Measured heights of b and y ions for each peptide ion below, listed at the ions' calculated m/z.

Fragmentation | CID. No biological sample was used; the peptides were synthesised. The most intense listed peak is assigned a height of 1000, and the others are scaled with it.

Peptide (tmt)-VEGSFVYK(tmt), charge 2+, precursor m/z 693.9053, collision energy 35
• 539.339;1000 <y2>
• 929.529;980 <y6>
• 1058.572;840 <y7>
• 458.281;730 <b2>
• 848.472;650 <b6>
• 376.276;500 <y1>
• 749.403;490 <b5>
• 329.239;430 <b1>
• 638.407;410 <y3>
• 1011.535;340 <b7>
• 602.335;330 <b4>
• 785.476;330 <y4>
• 872.508;230 <y5>
• 515.303;200 <b3>
• 436.758;20 <y5 2+>

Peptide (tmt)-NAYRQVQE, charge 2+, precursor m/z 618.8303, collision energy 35
• 545.304;1000 <b7 2+>
• 893.448;185 <y7>
• 578.314;173 <b3>
• 415.250;148 <b2>
• 481.274;148 <b6 2+>
• 344.213;136 <b1>
• 431.740;123 <b5 2+>
• 734.415;123 <b4>
• 822.410;111 <y6>
• 961.542;74 <b6>
• 276.119;49 <y2>
• 367.711;49 <b4 2+>
• 411.709;49 <y6 2+>
• 447.227;37 <y7 2+>
• 862.473;37 <b5>
• 503.246;25 <y4>
• 659.347;25 <y5>
• 1089.600;25 <b7>
• 375.187;12 <y3>

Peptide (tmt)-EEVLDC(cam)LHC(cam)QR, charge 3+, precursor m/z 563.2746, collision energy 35
• 600.267;1000 <y4>
• 463.208;720 <y3>
• 815.435;560 <b5>
• 587.324;490 <b3>
• 300.637;350 <y4 2+>
• 437.195;340 <y6 2+>
• 600.784;320 <y9 2+>
• 700.408;280 <b4>
• 488.255;230 <b2>
• 613.308;220 <b8 2+>
• 713.351;210 <y5>
• 975.465;180 <b6>
• 1088.550;180 <b7>
• 757.352;160 <b10 2+>
• 494.708;140 <y7 2+>
• 551.250;120 <y8 2+>
• 693.323;110 <b9 2+>
• 303.178;90 <y2>
• 873.382;90 <y6>
• 988.409;90 <y7>
• 357.179;80 <y5 2+>
• 175.119;50 <y1>
• 359.213;50 <b1>
• 665.306;40 <y10 2+>
• 1101.493;10 <y8>